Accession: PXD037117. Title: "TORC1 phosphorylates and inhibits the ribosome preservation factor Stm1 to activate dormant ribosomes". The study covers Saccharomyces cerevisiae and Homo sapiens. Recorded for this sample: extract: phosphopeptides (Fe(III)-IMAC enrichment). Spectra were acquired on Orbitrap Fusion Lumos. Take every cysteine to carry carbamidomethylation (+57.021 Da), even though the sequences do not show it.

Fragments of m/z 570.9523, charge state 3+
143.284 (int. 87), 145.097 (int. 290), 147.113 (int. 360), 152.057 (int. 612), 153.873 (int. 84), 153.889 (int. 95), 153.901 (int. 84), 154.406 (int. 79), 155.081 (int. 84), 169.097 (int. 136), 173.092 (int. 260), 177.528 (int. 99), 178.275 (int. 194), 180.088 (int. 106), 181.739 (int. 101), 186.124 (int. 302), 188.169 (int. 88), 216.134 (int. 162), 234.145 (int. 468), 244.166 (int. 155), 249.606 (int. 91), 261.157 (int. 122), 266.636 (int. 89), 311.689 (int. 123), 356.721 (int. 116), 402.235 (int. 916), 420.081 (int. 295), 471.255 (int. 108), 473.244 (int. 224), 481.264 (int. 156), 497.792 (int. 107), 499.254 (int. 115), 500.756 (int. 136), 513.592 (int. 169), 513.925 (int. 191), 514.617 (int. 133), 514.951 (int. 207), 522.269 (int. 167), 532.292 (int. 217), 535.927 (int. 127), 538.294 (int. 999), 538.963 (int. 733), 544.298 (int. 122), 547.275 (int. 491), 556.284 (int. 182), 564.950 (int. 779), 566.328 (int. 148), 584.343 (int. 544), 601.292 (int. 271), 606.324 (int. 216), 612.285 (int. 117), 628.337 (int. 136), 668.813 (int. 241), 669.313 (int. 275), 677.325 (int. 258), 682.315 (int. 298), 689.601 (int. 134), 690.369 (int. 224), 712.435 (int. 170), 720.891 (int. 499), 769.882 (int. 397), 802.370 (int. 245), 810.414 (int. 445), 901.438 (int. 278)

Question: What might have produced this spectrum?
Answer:
- ATGKQDSNVKLS[+79.9663]PASK (99%)

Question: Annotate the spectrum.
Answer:
y1	147.11
y2	234.15
y4	402.24
y6	682.32
y7	810.41
y12^2	677.33
y14^2	769.88
y14^3	513.59
y15^3	547.28
b2	173.09
b6	601.29
b8	802.37
b9	901.44
y2-H2O	216.13
y5-H3PO4	471.26
y6-H3PO4	584.34
y7-H3PO4	712.44
y7-H3PO4^2	356.72
y12-H3PO4^2	628.34
y12-NH3^2	668.81
y14-H3PO4^2	720.89
b2-H2O	155.08
b12-H3PO4^2	606.32
b14-H3PO4^2	690.37
a2	145.10
parent-H3PO4^3	538.29
parent-H2O^3	564.95
int(PA)	169.10
int(GK)	186.12
y14^3 iso1	513.93
y12-NH3^2 iso1	669.31